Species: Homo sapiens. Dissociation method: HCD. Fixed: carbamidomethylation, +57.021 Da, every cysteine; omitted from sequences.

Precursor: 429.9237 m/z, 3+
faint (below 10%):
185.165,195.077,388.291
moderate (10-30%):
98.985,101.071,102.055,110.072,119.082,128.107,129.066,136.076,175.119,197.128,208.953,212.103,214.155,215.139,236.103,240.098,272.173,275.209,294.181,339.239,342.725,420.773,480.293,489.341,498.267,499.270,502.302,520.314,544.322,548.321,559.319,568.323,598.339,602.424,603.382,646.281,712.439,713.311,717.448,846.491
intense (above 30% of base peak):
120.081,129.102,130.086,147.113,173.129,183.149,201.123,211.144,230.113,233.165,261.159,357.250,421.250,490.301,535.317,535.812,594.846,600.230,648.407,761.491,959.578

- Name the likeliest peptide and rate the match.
  VTQLEDLTLKK [0.99]

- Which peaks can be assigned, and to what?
  129.102 is y1-H2O, 147.113 is y1, 173.129 is a2, 535.812 is y9-NH3²⁺, 201.123 is b2, 594.846 is y10²⁺, 535.317 is y9-H2O²⁺, 130.086 is y1-NH3, 959.578 is y8, 846.491 is y7, 101.071 is imm Q, 489.341 is y4, 717.448 is y6, 480.293 is y8²⁺, 102.055 is imm E, 275.209 is y2, 602.424 is y5, 544.322 is y9²⁺, 388.291 is y3

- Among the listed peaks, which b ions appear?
  b2.

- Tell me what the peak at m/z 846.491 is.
  The signal at m/z 846.491 corresponds to y7, namely the last 7 residues (EDLTLKK), charge 1+.

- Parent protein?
  Kinesin-like protein KIF15 (KIF15, Q9NS87), residues 439 to 449.